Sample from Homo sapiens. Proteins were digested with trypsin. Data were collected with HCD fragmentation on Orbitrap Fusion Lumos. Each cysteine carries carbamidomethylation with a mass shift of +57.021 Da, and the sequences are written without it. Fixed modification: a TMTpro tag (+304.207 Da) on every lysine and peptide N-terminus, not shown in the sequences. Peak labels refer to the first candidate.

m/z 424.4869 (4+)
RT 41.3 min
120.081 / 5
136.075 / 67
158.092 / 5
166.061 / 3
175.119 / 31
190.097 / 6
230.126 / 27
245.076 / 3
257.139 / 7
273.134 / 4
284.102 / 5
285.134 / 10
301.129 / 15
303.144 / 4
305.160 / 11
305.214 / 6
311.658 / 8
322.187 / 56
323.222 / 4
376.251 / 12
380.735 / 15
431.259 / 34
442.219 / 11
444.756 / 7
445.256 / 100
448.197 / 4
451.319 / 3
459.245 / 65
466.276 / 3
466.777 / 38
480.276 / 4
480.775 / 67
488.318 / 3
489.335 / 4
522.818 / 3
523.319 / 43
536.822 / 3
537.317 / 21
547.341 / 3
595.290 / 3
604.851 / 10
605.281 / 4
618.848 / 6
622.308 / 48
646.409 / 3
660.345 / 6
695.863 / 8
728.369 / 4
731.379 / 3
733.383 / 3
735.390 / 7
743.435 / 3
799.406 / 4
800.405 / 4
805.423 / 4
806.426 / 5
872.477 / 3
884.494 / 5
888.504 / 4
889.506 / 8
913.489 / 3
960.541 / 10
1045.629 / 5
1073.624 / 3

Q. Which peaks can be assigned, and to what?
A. b5++ 445.256 | immonium Y 136.075 | b6++ 480.775 | y3 459.245 | y2 322.187 | y4 622.308 | y1 175.119 | y3++ 230.126 | b7++ 537.317 | internal YH 301.129 | b4++ 380.735 | b1 376.251 | y3-NH3 442.219 | y2-NH3 305.160 | b6 960.541 | internal HF 285.134 | b5 889.506 | y4++ 311.658 | y5 735.390 | internal HF-CO 257.139 | y10++ 660.345 | b8++ 618.848 | intact tag 305.214 | immonium F 120.081 | y6 806.426 | a7 1045.629 | y1-NH3 158.092 | b2 489.335 | y4-NH3 605.281 | internal YH-CO 273.134 | internal YHF 448.197 | b3++ 323.222 | y4-NH3++ 303.144 | y9-NH3++ 595.290 | b5-NH3 872.477 | b7 1073.624 | b4-NH3 743.435 | internal DE 245.076

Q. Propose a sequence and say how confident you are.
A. AIRDEAIYHFR
Estimated confidence: 0.99

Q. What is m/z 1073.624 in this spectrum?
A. mz=1073.624; ion=b7; description=the first 7 residues (AIRDEAI), charge 1+

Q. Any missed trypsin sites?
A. After R3; 1 in total.